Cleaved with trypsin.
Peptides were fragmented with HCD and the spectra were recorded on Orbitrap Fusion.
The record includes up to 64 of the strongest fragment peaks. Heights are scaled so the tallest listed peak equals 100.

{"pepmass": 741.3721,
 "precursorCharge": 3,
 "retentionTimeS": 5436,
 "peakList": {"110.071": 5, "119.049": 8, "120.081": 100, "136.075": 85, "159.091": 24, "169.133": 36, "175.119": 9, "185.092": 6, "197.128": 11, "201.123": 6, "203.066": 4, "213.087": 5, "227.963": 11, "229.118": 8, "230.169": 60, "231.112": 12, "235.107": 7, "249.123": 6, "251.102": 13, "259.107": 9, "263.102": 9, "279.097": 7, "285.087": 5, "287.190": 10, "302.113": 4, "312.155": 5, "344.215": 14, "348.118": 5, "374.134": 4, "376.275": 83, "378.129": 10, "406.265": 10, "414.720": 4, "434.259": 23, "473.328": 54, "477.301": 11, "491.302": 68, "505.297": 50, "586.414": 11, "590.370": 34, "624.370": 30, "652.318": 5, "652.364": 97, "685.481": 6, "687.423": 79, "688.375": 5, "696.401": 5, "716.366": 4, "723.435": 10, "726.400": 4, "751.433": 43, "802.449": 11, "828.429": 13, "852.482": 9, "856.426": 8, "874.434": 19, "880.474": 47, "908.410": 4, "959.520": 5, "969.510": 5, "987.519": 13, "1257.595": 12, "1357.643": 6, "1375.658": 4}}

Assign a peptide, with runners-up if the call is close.
(tmt)-GFAFVEFDDYDPVDK(tmt), 0.99

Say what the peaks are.
120.081 -> F immonium, 652.364 -> b4, 136.075 -> Y immonium, 376.275 -> y1, 687.423 -> y4, 491.302 -> y2, 230.169 -> tag ion, 505.297 -> b3, 880.474 -> b6, 751.433 -> b5, 169.133 -> int. PV-CO, 590.370 -> y3, 624.370 -> a4, 434.259 -> b2, 344.215 -> y4++, 251.102 -> int. DY-CO, 1257.595 -> b9, 477.301 -> a3, 802.449 -> y5, 197.128 -> int. PV, 723.435 -> a5, 287.190 -> b1, 406.265 -> a2, 378.129 -> int. FDD, 852.482 -> a6, 263.102 -> int. FD, 229.118 -> int. VE, 279.097 -> int. DY, 235.107 -> int. FD-CO, 201.123 -> int. VE-CO, 185.092 -> int. DP-CO, 312.155 -> int. DPV, 213.087 -> int. DP

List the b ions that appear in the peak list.
b1, b2, b3, b4, b5, b6 and b9.

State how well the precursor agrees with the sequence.
m/z (calc) = 741.3734; error = -1.8 ppm.